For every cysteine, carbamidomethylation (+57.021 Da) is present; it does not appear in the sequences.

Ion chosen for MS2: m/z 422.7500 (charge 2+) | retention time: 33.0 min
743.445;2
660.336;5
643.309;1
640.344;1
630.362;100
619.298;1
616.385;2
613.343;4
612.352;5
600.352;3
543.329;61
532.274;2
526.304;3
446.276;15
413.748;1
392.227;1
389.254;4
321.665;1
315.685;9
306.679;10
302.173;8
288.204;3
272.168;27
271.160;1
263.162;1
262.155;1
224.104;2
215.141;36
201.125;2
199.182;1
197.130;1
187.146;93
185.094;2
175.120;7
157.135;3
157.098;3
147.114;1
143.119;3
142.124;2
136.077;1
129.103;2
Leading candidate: TLSPGTIR
Posterior probability: 99%
Elemental formula: C36H65N11O12
Precursor mass error: +4.8 ppm
Organism: Homo sapiens
Order not shown by the fragments: none
Annotated peaks: 175.120 [y1], 288.204 [y2], 389.254 [y3], 446.276 [y4], 543.329 [y5], 272.168 [y5++], 630.362 [y6], 315.685 [y6++], 743.445 [y7], 215.141 [b2], 302.173 [b3], 526.304 [y5-NH3], 263.162 [y5-H2O++], 612.352 [y6-H2O], 306.679 [y6-H2O++], 197.130 [b2-H2O], 187.146 [a2], 413.748 [parent-H2O++], 157.098 [internal SP-CO], 185.094 [internal SP], 201.125 [internal LS]

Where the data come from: This sample is of Homo sapiens origin. Fragmentation method: HCD.